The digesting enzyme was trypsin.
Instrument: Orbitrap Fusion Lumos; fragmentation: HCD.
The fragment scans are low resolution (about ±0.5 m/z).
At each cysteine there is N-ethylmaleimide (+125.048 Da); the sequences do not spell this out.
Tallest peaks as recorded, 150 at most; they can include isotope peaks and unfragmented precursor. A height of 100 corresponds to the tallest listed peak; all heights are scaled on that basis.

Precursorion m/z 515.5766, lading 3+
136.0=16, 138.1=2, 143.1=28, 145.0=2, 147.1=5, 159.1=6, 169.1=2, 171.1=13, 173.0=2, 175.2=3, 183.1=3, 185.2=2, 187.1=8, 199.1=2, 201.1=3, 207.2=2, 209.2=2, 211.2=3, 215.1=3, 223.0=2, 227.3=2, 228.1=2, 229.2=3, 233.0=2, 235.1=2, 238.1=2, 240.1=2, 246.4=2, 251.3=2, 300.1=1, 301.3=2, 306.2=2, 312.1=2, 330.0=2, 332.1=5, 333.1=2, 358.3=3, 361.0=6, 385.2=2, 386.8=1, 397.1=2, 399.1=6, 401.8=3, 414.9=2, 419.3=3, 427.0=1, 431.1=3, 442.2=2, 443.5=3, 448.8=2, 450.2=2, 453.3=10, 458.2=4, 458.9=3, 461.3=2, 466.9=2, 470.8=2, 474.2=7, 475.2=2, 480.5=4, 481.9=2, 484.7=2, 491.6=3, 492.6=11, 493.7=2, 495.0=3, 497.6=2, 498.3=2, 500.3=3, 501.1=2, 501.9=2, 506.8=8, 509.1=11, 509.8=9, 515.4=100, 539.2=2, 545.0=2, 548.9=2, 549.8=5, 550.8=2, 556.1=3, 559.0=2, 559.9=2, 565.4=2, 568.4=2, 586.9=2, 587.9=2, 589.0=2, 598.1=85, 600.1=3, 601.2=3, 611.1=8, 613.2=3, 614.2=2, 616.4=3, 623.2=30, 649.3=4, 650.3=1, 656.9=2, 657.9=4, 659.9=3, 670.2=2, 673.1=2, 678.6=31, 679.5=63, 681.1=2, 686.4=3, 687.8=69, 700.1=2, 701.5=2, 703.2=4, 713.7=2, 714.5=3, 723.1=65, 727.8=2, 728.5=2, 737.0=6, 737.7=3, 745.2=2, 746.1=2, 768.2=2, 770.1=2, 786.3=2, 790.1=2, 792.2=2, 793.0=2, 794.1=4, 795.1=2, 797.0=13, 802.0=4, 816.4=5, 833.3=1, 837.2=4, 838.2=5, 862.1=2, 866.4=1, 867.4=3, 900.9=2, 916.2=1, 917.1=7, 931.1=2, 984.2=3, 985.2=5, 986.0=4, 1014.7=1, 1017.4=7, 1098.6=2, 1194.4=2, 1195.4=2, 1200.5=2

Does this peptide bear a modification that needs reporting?
None to report.

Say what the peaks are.
687.8 y9++; 623.2 y8++; 143.1 a2+; 136.0 Imm-Y; 797.0 y5+; 171.1 b2+; 509.1 y7++; 611.1 y4+; 474.2 y3+; 1017.4 y7+; 361.0 y2+; 475.2 y3+ M+1

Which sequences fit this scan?
AVECGYWHLWR
Estimated probability: 99%

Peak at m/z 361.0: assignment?
m/z 361.0 represents y2+, namely the last 2 residues (WR), charge 1+.

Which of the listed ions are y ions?
y2, y3, y4, y5, y7, y8 and y9.

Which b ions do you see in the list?
b2.

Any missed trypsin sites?
No site was missed.